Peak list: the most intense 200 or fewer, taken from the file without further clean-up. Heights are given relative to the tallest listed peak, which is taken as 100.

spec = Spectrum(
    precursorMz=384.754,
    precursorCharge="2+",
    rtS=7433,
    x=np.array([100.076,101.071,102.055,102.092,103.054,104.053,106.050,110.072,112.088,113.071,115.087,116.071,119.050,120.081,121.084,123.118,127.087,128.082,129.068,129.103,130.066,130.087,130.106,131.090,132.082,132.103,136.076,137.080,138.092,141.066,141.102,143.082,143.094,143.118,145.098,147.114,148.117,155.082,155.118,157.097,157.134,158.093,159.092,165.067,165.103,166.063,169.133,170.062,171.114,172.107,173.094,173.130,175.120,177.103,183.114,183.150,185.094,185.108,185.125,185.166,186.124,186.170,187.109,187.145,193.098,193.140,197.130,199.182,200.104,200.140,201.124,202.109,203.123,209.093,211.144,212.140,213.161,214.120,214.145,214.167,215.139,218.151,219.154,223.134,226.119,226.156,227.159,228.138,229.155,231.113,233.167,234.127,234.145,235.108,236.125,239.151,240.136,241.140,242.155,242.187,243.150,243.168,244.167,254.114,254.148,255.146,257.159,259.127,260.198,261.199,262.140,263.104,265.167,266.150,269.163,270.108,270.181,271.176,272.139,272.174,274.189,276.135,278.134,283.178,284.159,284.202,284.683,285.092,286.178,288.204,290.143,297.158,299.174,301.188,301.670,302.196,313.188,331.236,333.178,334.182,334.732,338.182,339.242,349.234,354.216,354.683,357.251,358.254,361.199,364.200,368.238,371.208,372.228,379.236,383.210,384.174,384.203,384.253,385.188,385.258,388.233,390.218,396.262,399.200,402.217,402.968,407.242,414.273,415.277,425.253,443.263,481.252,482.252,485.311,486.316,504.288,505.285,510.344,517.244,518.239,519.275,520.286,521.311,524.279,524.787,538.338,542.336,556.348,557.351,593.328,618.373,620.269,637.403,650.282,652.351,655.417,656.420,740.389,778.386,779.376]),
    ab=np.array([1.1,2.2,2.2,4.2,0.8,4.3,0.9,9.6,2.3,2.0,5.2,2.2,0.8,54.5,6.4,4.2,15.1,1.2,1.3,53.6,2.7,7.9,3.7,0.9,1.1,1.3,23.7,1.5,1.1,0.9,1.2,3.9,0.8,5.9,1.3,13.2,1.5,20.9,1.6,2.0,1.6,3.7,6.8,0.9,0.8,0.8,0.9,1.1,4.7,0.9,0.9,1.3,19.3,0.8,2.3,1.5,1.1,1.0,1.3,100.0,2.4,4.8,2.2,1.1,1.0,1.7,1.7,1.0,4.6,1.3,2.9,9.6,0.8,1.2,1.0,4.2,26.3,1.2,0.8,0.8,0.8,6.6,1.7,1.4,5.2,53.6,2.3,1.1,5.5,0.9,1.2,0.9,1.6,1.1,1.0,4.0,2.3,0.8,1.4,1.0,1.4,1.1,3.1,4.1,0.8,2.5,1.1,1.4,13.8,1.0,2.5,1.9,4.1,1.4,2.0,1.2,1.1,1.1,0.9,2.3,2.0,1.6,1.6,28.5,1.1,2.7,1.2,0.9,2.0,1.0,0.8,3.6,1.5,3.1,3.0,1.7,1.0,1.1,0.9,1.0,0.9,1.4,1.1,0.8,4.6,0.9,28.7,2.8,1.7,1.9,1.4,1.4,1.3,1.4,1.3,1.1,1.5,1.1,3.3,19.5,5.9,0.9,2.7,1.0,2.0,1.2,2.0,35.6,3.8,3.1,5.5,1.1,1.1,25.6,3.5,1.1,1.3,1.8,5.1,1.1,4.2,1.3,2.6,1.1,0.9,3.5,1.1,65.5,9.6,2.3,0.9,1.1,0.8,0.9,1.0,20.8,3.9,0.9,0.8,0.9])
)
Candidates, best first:
1. LVAAGPKL 99%
Molecular formula: C36H65N9O9 | Calculated mass: 767.4905 Da | Intensity explained: 40% | Cleavages seen: 7 of 7 | Measured neutral mass: 767.493 Da | Stretches of unproven order: none
Identified fragments: y1 at 132.103; a2 at 185.166; a2 iso1 at 186.170; int AAG at 200.104; b2 at 213.161; b2 iso1 at 214.167; int AGP at 226.119; y2-18 at 242.187; y2 at 260.198; y2 iso1 at 261.199; int GPK at 283.178; b3 at 284.202; int AAGP at 297.158; int VAAG at 299.174; y3-18 at 339.242; int AGPK at 354.216; y3 at 357.251; y3 iso1 at 358.254; y4-18 at 396.262; y4 at 414.273; y4 iso1 at 415.277; y5 at 485.311; y5 iso1 at 486.316; y6 at 556.348; y6 iso1 at 557.351; b7 at 637.403; y7 at 655.417; y7 iso1 at 656.420

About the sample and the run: The protease used was trypsin. Tandem mass spectra were obtained on orbitrap by means of HCD fragmentation.